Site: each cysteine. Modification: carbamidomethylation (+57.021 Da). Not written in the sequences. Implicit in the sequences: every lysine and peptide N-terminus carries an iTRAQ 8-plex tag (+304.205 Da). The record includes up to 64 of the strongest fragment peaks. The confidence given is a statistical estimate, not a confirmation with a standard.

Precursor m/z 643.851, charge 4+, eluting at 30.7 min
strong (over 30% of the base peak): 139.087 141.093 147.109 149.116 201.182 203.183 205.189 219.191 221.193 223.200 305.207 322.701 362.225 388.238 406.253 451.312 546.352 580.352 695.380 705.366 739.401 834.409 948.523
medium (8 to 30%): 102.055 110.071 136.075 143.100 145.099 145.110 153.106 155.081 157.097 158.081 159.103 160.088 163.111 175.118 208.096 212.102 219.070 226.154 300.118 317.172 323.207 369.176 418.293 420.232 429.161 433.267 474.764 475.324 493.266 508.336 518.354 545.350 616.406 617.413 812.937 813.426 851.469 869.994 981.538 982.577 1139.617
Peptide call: TPSDEPNKFPGVN[+0.9840]EK [0.99]
Modifications: deamidation on N13
Calculated monoisotopic mass: 2571.3949 Da
Bonds covered: 9 of 14
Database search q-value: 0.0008
Organism: Penaeus vannamei
Order not fixed by the main ion series: P2-D4, P6-K8, G11-V12
Peak identities: 451.312 is y(1) +K, 580.352 is y(2) +E, 695.380 is y(3) +N[+0.9840], 851.469 is y(5) +GV, 948.523 is y(6) +P, 474.764 is y(6)++, 869.994 is y(10)++, 406.253 is b(1) +T, 705.366 is b(4) +PSD, 834.409 is b(5) +E, 739.401 is b(8)++ +PNK, 812.937 is b(9)++ +F, 300.118 is int(PSD), 369.176 is int(PGVN[+0.9840]), 429.161 is int(PSDE), 102.055 is imm. E

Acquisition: Organism(s): Penaeus vannamei. Sample conditions: material: hepatopancreas; treatment: white spot syndrome virus infection; time: 12 h post infection. The sample was digested using trypsin. Acquisition was done on Q Exactive HF.